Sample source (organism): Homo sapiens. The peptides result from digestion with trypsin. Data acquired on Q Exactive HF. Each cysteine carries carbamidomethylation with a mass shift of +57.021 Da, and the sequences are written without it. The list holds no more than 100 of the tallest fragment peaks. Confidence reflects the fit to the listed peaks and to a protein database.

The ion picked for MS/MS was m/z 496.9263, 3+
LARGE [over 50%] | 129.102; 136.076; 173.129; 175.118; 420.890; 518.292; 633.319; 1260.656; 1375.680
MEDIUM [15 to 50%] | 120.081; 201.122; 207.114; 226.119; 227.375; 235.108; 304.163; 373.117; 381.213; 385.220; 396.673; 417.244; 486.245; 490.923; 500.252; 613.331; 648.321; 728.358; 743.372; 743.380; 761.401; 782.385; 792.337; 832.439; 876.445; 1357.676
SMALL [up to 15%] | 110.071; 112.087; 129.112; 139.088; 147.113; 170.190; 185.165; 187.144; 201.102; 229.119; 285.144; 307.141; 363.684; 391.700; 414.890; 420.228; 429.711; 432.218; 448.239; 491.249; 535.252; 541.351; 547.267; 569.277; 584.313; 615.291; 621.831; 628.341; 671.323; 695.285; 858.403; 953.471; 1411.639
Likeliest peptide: LDLRDDKDTIER [98%]
Formula: C61H105N19O24
Theoretical neutral mass: 1487.7580 Da
Bonds covered: 9 of 11
Source protein: Ras-related C3 botulinum toxin substrate 3 (RAC3, P60763)
Position in protein: 117-128
Species: Homo sapiens
Residues whose order the peaks leave open: L3-D5
Labelled peaks:
| m/z | ion |
|---|---|
| 175.118 | y1 +R |
| 304.163 | y2 +E |
| 417.244 | y3 +I |
| 518.292 | y4 +T |
| 633.319 | y5 +D |
| 381.213 | y6++ +K |
| 876.445 | y7 +D |
| 1260.656 | y10 +LRD |
| 420.890 | y10+++ |
| 1375.680 | y11 +D |
| 229.119 | b2 +LD |
| 613.331 | b5 +LRD |
| 728.358 | b6 +D |
| 486.245 | b8++ +KD |
| 621.831 | y10-H2O++ |
| 1357.676 | y11-H2O |
| 953.471 | b8-H2O |
| 584.313 | b10-H2O++ |
| 201.122 | a2 |
| 490.923 | precursor-H2O+++ |
| 491.249 | precursor-NH3+++ |
| 385.220 | internal DLR |
| 112.087 | imm R-NH3 |
| 129.112 | imm R |
Probably mixed in: SLPCDICK, charge 2, m/z 496.73; its peaks: y1 147.113, y2 307.141, y3 420.228, y4 535.252, y5 695.285, y6 792.337